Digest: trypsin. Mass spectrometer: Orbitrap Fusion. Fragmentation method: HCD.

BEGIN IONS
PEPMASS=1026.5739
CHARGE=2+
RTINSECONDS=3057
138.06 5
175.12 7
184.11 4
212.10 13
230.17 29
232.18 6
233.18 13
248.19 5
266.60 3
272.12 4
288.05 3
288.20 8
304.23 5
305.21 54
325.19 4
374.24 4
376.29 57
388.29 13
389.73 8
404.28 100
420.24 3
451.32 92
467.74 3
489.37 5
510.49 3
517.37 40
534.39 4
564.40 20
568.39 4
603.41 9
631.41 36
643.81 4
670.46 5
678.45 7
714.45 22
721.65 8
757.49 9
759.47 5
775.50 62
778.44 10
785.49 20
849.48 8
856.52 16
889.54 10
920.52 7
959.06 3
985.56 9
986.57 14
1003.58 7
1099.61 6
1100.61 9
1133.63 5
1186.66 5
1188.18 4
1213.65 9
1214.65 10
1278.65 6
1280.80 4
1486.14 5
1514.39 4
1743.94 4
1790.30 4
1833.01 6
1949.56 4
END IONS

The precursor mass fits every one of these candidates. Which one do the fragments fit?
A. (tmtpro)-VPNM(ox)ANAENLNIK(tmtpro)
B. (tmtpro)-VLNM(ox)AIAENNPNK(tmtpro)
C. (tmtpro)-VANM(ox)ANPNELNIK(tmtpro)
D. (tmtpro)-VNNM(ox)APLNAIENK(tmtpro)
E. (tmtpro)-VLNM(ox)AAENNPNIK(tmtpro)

E
Count the b and y ions that match: 4 for A, 6 for B, 4 for C, 2 for D and 12 for E.

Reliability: very strong, 99%
Identified fragments: 404.28 = b1; 451.32 = y1; 775.50 = y4; 376.29 = a1; 305.21 = whole tag; 517.37 = b2; 631.41 = b3; 714.45 = b4-CH4SO; 564.40 = y2; 785.49 = b5-CH4SO; 856.52 = b6-CH4SO; 986.57 = y6-NH3; 212.10 = int NP; 1214.65 = b9-CH4SO isotope; 889.54 = y5; 778.44 = b4; 985.56 = b7-CH4SO; 1213.65 = b9-CH4SO; 757.49 = y4-H2O; 603.41 = a3; 1100.61 = b8-CH4SO isotope; 849.48 = b5; 678.45 = y3; 920.52 = b6; 1003.58 = y6; 1099.61 = b8-CH4SO; 489.37 = a2; 325.19 = int PNI; 184.11 = int NP-CO; 272.12 = int AAE